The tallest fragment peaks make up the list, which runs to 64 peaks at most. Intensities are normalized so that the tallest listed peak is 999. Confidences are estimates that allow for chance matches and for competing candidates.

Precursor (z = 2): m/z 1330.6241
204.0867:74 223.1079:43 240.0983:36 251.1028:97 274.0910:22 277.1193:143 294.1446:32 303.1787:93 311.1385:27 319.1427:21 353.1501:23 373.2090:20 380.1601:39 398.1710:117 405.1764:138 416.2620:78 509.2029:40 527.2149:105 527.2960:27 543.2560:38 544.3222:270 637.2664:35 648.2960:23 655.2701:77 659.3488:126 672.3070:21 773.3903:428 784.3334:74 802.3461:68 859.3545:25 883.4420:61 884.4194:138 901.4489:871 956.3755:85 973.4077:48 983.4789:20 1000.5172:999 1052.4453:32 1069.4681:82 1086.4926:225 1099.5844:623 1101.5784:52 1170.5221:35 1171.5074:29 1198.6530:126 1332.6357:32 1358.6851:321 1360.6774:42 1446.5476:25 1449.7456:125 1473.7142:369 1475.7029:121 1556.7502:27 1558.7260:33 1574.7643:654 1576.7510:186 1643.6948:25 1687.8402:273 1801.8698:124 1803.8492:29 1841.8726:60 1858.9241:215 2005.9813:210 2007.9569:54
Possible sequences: {"SYFEQFGNLTDC(cam)VVVQNDQLQR": 0.99}
Error: -0.0 ppm | Explained intensity: 88% | Cleavages seen: 19 of 21 | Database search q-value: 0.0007 | From protein: Heterogeneous nuclear ribonucleoprotein A0b isoform X1 (hnrnpa0b, A0AC58H5Q9) | Neutral mass: 2659.234 Da
Peak identities:
204.0867 74 n/a
223.1079 43 a2
240.0983 36 n/a
251.1028 97 b2
274.0910 22 n/a
277.1193 143 int(FE)
294.1446 32 n/a
303.1787 93 y2
311.1385 27 int(YF)
319.1427 21 int(FGN)
353.1501 23 n/a
373.2090 20 n/a
380.1601 39 b3-H2O
398.1710 117 b3
405.1764 138 int(FEQ)
416.2620 78 y3
509.2029 40 b4-H2O
527.2149 105 b4
527.2960 27 y4-NH3
543.2560 38 n/a
544.3222 270 y4
637.2664 35 b5-H2O
648.2960 23 n/a
655.2701 77 b5
659.3488 126 y5
672.3070 21 n/a
773.3903 428 y6
784.3334 74 b6-H2O
802.3461 68 b6
859.3545 25 b7
883.4420 61 y7-H2O
884.4194 138 y7-NH3
901.4489 871 y7
956.3755 85 b8-NH3
973.4077 48 b8
983.4789 20 n/a
1000.5172 999 y8
1052.4453 32 n/a
1069.4681 82 b9-NH3
1086.4926 225 b9
1099.5844 623 y9
1101.5784 52 n/a
1170.5221 35 b10-NH3
1171.5074 29 n/a
1198.6530 126 y10
1332.6357 32 n/a
1358.6851 321 y11
1360.6774 42 n/a
1446.5476 25 n/a
1449.7456 125 n/a
1473.7142 369 y12
1475.7029 121 n/a
1556.7502 27 y13-H2O
1558.7260 33 n/a
1574.7643 654 y13
1576.7510 186 n/a
1643.6948 25 b14-NH3
1687.8402 273 y14
1801.8698 124 y15
1803.8492 29 n/a
1841.8726 60 y16-NH3
1858.9241 215 y16
2005.9813 210 y17
2007.9569 54 n/a

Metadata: The material is from Danio rerio. The digestion used trypsin. Measured on Q Exactive HF. Where isotope peaks gave a fragment's charge, it was converted to its singly charged m/z.